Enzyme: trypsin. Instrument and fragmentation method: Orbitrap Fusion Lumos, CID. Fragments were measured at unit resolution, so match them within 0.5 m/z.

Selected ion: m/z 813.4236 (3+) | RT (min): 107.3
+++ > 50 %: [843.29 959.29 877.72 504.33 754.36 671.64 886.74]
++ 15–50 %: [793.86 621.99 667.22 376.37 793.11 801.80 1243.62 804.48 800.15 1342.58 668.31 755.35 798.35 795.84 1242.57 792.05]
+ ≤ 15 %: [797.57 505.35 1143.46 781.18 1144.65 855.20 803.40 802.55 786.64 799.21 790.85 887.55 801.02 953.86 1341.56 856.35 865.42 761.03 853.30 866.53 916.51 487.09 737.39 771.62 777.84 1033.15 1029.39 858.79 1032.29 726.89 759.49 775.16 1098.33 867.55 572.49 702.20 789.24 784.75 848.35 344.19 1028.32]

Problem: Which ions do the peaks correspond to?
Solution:
376.37	y(1)+
504.33	y(2)+
667.22	y(3)+
754.36	y(4)+
853.30	y(5)+
865.42	b(5)+
1143.46	b(7)+
1242.57	b(8)+
621.99	b(8)++
1341.56	b(9)+
671.64	b(9)++
793.86	b(11)++
843.29	b(12)++
886.74	b(13)++
737.39	y(4)-NH3+
877.72	b(13)-H2O++
505.35	y(2)+ M+1
668.31	y(3)+ M+1
755.35	y(4)+ M+1

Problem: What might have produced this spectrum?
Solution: (tmt)-PFLDYYDVVDEVSYQK(tmt) - 99%